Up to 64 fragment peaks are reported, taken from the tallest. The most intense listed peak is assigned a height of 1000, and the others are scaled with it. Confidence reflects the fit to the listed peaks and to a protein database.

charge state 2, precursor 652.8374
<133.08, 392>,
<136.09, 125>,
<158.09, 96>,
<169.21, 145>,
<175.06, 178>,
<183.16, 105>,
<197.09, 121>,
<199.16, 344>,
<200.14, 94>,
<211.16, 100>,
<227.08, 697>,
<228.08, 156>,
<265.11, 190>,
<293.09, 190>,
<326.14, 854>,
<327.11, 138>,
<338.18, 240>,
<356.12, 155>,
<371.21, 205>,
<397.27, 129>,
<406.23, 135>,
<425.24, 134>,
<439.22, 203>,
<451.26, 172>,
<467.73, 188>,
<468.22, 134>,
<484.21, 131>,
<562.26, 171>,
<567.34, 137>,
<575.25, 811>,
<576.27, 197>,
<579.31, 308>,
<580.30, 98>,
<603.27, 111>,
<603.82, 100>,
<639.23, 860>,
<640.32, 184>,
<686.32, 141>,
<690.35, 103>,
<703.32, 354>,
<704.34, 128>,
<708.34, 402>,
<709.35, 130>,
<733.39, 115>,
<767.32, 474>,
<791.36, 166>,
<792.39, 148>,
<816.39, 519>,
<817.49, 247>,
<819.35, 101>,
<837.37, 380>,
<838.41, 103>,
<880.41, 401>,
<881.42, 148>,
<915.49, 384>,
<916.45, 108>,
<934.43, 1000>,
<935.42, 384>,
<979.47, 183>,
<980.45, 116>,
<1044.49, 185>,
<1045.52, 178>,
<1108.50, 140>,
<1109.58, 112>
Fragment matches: y1 (175.06), y5 (639.23), y6 (767.32), y7 (880.41), y8 (979.47), y9 (1108.50), y10(2+) (603.27), b2 (197.09), b3 (326.14), b4 (425.24), y1-NH3 (158.09), a2 (169.21), a4 (397.27), Y immonium (136.09), y5 M+1 (640.32), y7 M+1 (881.42), y8 M+1 (980.45), y9 M+1 (1109.58)
ID: VPEVLQPYM(ox)GR (very high, 99%)
Modifications: oxidation on M9
Share of listed intensity explained: 29%
Bond coverage: 7 of 10
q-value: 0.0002
Organism: Trichodesmium erythraeum
Neutral mass: 1303.660 Da

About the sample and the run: The specimen is from Trichodesmium erythraeum IMS101. Recorded for this sample: strain: IMS101. Digestion of the proteins employed trypsin. Data acquired on Orbitrap Fusion. Expect fragment mass errors of up to 0.5 m/z.